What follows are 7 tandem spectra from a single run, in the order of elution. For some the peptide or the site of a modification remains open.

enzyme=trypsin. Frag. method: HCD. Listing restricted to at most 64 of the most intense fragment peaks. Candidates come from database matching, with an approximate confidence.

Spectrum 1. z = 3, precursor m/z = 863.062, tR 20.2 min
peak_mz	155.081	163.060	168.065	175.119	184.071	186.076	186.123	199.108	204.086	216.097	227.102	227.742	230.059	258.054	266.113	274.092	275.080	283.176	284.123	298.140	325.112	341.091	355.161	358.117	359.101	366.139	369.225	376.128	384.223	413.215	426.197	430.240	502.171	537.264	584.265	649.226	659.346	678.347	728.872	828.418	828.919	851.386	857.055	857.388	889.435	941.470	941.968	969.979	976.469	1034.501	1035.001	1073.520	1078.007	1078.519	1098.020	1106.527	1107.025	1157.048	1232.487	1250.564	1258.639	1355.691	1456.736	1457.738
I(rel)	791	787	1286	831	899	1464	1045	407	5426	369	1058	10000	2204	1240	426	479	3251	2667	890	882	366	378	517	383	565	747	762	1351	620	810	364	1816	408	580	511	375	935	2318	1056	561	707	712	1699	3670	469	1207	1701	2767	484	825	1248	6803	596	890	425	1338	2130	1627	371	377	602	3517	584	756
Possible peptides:
  C[Carbamidomethyl]NTGSEGPEAQTPGKPSTETQPGTR (0.99)
Measured neutral mass: 2586.164 Da
Peak assignments: 175.119 y1, 430.240 y4, 659.346 y6, 889.435 y8, 976.469 y9, 1073.520 y10, 537.264 y10^2, 1258.639 y12, 1355.691 y13, 678.347 y13^2, 1456.736 y14, 728.872 y14^2, 828.418 y16^2, 941.470 y18^2, 969.979 y19^2, 1034.501 y20^2, 1078.007 y21^2, 1106.527 y22^2, 1157.048 y23^2, 275.080 b2, 376.128 b3, 649.226 b6, 1232.487 b12, 413.215 y4-NH3, 1098.020 y22-NH3^2, 258.054 b2-NH3, 358.117 b3-H2O, 359.101 b3-NH3, 502.171 b5-H2O, 857.055 precursor-H2O^3, 857.388 precursor-NH3^3, 155.081 internal GP, 186.123 internal GK, 199.108 internal TP, 216.097 internal NT, 227.102 internal PE, 266.113 internal EGP-H2O, 283.176 internal PGK, 284.123 internal EGP, 298.140 internal PEA, 355.161 internal GPEA, 384.223 internal TPGK, 426.197 internal PEAQ, 828.919 y16^2 iso1, 941.968 y18^2 iso1, 1035.001 y20^2 iso1, 1107.025 y22^2 iso1, 1457.738 y14 iso1

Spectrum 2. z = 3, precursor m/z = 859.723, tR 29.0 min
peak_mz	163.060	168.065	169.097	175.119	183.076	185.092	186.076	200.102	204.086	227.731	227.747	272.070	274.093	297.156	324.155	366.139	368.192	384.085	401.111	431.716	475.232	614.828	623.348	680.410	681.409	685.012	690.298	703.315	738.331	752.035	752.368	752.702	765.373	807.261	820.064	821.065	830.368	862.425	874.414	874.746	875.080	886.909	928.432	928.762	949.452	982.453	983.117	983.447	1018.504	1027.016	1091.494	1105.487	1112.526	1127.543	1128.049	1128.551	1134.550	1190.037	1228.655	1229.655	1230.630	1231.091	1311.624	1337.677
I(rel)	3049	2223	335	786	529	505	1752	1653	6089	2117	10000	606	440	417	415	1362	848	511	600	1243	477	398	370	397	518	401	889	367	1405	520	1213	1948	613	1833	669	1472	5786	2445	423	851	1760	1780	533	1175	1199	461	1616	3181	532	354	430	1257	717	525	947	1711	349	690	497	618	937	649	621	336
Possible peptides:
  AQPAPPELNSESEDYSPSSSETVR (0.90)
Measured neutral mass: 2576.147 Da
Peak assignments: 175.119 y1, 765.373 y7, 862.425 y8, 431.716 y8^2, 949.452 y9, 475.232 y9^2, 1112.526 y10, 1105.487 y20^2, 200.102 b2, 297.156 b3, 368.192 b4, 1134.550 b11, 183.076 b2-NH3, 324.155 internal PPE

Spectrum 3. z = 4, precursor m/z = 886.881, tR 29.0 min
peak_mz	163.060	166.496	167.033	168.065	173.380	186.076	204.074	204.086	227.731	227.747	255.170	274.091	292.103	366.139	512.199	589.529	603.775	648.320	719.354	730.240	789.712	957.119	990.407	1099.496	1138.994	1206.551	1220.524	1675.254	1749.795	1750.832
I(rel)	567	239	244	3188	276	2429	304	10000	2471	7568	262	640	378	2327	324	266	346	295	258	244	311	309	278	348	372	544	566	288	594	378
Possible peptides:
  TNDSTEQNVSDGTPMPDSYPTTPSSTDAPTSESK (0.60)
Measured neutral mass: 3543.495 Da
Peak assignments: 648.320 y6, 719.354 y7, 1206.551 y12, 603.775 y12^2

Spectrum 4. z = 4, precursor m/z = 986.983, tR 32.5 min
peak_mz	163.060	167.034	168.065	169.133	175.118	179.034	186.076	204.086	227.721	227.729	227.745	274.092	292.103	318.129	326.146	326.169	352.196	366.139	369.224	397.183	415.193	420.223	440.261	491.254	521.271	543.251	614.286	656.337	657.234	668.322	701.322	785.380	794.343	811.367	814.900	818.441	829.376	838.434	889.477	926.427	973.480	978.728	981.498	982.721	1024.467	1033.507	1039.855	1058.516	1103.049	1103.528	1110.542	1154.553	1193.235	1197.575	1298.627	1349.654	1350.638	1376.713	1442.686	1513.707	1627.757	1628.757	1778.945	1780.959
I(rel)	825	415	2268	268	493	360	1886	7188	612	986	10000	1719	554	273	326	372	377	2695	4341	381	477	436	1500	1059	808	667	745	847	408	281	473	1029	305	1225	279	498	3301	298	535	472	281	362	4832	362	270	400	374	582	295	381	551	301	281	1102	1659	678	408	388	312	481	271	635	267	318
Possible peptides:
  GGTQAQASQPPPQTPTVASETVALNSQTSEPVESEAPPR (0.90)
Measured neutral mass: 3943.903 Da
Peak assignments: 175.118 y1, 369.224 y3, 440.261 y4, 656.337 y6, 785.380 y7, 981.498 y9, 491.254 y9^2, 1110.542 y10, 1197.575 y11, 1298.627 y12, 1513.707 y14, 1627.757 y15, 415.193 b5, 543.251 b6, 614.286 b7, 701.322 b8, 829.376 b9, 926.427 b10, 1349.654 b14, 352.196 y3-NH3, 326.146 b4-H2O, 397.183 b5-H2O, 811.367 b9-H2O, 982.721 precursor-NH3^4, 318.129 internal SET, 326.169 internal EPV, 420.223 internal QPPP, 521.271 internal PPPQT

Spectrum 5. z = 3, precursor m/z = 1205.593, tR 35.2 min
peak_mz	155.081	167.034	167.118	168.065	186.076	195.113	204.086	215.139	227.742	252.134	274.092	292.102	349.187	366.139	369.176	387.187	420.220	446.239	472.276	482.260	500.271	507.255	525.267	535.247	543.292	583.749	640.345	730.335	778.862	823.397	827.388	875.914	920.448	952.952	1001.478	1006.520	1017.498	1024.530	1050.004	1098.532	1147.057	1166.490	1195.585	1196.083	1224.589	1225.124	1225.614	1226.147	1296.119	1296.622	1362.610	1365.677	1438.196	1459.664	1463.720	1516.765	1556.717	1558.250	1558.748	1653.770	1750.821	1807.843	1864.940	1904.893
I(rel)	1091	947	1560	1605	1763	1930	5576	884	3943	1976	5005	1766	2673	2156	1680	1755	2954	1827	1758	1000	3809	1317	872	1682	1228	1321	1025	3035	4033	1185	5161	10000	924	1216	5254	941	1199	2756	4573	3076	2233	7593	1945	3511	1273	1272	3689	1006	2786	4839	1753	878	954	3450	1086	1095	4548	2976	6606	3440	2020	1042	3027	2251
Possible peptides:
  ELSGLPSGPSVGSGPPPPPPGPPPPPVPTSSGSDDSASR (0.90)
Measured neutral mass: 3613.757 Da
Peak assignments: 420.220 y4, 535.247 y5, 1166.490 y12, 583.749 y12^2, 1362.610 y14, 1459.664 y15, 730.335 y15^2, 1556.717 y16, 778.862 y16^2, 1653.770 y17, 827.388 y17^2, 1750.821 y18, 875.914 y18^2, 1807.843 y19, 1904.893 y20, 952.952 y20^2, 1001.478 y21^2, 1050.004 y22^2, 1098.532 y23^2, 1147.057 y24^2, 1195.585 y25^2, 1296.119 y28^2, 1558.250 y34^2, 387.187 b4, 500.271 b5, 1024.530 b11, 1225.614 b14, 1516.765 b17, 1864.940 b21, 369.176 b4-H2O, 482.260 b5-H2O, 1006.520 b11-H2O, 215.139 a2, 472.276 a5, 155.081 internal GP, 167.118 internal PP-CO, 195.113 internal PP, 252.134 internal GPP, 349.187 internal GPPP, 446.239 internal PPPPG, 525.267 internal PSGPSV, 543.292 internal PPPPPG, 1196.083 y25^2 iso1, 1296.622 y28^2 iso1, 1558.748 y34^2 iso1

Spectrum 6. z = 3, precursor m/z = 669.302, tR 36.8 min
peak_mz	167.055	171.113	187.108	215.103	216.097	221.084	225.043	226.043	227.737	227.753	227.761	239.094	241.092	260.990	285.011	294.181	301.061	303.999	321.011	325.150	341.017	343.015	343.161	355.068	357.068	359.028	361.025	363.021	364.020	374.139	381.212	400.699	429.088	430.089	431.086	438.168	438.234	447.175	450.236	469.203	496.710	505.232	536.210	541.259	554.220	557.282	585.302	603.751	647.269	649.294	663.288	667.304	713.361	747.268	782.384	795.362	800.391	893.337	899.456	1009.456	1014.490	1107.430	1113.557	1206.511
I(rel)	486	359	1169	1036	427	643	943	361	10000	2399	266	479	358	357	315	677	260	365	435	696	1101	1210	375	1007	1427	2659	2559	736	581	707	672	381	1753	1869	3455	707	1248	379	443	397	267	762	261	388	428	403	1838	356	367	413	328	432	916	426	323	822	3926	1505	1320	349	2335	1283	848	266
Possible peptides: no peptide assigned
Measured neutral mass: 2004.884 Da

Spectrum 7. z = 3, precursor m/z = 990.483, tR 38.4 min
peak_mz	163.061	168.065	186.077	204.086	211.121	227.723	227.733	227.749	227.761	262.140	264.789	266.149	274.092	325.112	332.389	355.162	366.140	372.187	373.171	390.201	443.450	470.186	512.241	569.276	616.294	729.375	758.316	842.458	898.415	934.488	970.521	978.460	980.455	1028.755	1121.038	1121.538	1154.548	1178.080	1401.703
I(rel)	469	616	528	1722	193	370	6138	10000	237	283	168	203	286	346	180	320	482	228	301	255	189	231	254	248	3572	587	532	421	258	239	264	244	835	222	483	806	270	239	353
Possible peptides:
  SPQAQDMPVSIAGGQTGC[Carbamidomethyl]TIQLLPEQDK (0.90)
Measured neutral mass: 2968.427 Da
Peak assignments: 262.140 y2, 390.201 y3, 616.294 y5, 729.375 y6, 842.458 y7, 970.521 y8, 1401.703 y12, 512.241 b5, 758.316 b7, 1154.548 b11, 372.187 y3-H2O, 373.171 y3-NH3, 355.162 internal PEQ, 470.186 internal PEQD